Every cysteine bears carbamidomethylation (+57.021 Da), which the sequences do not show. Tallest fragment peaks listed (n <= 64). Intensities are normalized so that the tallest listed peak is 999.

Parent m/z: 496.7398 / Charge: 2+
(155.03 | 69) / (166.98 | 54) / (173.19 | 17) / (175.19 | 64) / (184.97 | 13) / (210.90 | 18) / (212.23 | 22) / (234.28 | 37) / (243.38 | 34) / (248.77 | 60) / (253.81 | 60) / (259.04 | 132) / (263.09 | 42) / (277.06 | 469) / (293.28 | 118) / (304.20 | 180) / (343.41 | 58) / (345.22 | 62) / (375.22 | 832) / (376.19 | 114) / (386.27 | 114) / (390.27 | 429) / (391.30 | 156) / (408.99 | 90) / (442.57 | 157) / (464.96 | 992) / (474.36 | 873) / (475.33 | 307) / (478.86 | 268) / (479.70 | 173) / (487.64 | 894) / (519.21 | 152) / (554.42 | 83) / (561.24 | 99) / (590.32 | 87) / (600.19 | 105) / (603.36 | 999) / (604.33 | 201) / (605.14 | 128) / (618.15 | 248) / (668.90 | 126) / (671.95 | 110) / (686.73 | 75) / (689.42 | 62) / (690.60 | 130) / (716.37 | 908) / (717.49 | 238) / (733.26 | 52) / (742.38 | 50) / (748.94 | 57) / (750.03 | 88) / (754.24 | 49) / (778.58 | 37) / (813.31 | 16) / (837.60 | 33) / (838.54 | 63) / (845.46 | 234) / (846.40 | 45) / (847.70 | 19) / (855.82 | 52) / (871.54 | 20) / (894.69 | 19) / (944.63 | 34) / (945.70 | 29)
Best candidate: M(ox)ELEVAER (99%)
Modified residues: oxidation on M1; Theoretical neutral mass: 991.4644 Da; Mass error: +0.6 ppm; Species: Homo sapiens; Precursor neutral mass: 991.465 Da; Residues the ladder does not order: none
Annotation:
175.19,y1
259.04,b2-H2O
277.06,b2
293.28,y5-H2O^2
304.20,y2
375.22,y3
376.19,y3+i
390.27,b3
391.30,b3+i
474.36,y4
475.33,y4+i
487.64,precursor-H2O^2
519.21,b4
590.32,a5
600.19,b5-H2O
603.36,y5
604.33,y5+i
618.15,b5
689.42,b6
716.37,y6
717.49,y6+i
845.46,y7
846.40,y7+i

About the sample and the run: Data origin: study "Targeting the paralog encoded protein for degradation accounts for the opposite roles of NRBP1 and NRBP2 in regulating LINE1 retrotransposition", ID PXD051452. The sample comes from Homo sapiens. Conditions of this sample: strain: MCF-7; material: cells; extract: immunoprecipitate, in-gel trypsin digest. The enzyme used for digestion was trypsin. Low-resolution MS/MS; allow 0.5 m/z on fragment masses.